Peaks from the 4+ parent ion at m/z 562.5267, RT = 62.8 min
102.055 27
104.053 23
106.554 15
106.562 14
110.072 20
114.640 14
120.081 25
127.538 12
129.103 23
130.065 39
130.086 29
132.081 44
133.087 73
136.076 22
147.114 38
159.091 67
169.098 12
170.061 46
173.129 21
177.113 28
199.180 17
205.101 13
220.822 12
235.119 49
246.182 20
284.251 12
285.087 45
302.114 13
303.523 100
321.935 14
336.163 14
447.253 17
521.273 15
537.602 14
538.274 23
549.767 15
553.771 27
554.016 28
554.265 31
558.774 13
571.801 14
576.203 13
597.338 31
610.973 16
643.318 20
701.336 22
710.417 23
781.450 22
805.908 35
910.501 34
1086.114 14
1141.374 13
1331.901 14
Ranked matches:
1) WDPHTPIEETMEALHDVVK (99%)
Chemical formula: C100H151N25O32S
Monoisotopic mass: 2246.0678 Da
Matched intensity: 34%
Backbone bonds with an ion: 11 of 18
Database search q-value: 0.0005
Order not shown by the fragments: W1-D2, P3-T5, P6-E9, H15-D16
Ion assignments:
m/z 147.11: y1
m/z 246.18: y2
m/z 173.13: y3++
m/z 597.34: y5
m/z 710.42: y6
m/z 781.45: y7
m/z 910.50: y8
m/z 521.27: y9++
m/z 571.80: y10++
m/z 805.91: y14++
m/z 537.60: y14+++
m/z 302.11: b2
m/z 129.10: y1-H2O
m/z 130.09: y1-NH3
m/z 102.06: Imm-E
m/z 104.05: Imm-M
m/z 110.07: Imm-H
m/z 159.09: Imm-W

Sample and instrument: Source organism: Cohnella sp. Recorded for this sample: strain: 56 VKM B-36720; genome: JAZDQE000000000; material: culture supernatant (secretome); extract: in-gel tryptic digest. Digest: trypsin. Peptides were fragmented with HCD and the spectra were recorded on Q Exactive HF.